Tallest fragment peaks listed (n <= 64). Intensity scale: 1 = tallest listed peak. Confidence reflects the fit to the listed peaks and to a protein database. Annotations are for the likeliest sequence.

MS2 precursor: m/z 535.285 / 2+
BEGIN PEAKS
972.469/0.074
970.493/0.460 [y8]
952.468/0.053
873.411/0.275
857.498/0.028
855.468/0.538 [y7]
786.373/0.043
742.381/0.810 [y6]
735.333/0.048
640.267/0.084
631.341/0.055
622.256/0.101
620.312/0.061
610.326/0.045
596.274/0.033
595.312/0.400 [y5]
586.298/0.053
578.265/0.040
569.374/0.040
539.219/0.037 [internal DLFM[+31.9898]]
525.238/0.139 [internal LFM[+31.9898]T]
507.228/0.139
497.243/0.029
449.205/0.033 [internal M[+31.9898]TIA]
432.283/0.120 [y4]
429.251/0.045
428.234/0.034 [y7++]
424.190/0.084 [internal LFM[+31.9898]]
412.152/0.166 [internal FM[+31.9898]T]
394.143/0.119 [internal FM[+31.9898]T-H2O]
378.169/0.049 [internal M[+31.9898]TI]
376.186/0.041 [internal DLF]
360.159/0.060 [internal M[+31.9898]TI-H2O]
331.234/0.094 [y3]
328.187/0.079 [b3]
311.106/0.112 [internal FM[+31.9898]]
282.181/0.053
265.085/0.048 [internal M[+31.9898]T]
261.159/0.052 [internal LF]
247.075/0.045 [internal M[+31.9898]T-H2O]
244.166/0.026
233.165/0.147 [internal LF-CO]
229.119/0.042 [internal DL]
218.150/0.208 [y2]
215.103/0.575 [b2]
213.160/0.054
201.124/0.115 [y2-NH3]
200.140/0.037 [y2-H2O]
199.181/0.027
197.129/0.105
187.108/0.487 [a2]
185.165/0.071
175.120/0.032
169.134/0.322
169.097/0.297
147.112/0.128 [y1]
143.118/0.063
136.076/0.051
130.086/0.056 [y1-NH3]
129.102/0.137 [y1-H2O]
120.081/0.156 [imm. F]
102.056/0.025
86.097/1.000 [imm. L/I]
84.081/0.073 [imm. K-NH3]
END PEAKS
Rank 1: VDLFM[+31.9898]TIAK (90%)
Chemical formula: C48H80N10O15S
Calculated monoisotopic mass: 1068.5525 Da
Matched intensity: 74%
Cleavages seen: 8 of 8
Protein: Calcium-binding protein cnx1 (SMACR_04852, A0A8S8ZU24)
Taxon: Sordaria macrospora
Neutral mass: 1068.555 Da
Order not shown by the fragments: none

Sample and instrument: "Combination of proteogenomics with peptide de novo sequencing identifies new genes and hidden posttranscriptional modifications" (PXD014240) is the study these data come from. The sample analysed here came from Sordaria macrospora. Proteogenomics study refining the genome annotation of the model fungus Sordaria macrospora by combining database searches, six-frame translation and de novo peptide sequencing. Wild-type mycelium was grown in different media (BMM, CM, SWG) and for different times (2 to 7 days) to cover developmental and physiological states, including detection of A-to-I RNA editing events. Sample details: strain: R19027 (wild type); genotype: wild type; genome: PRJNA391581; material: mycelium; time: 7 days; medium: BMM liquid medium; method: trypsin digestion, pH 8. The proteins were cleaved with trypsin.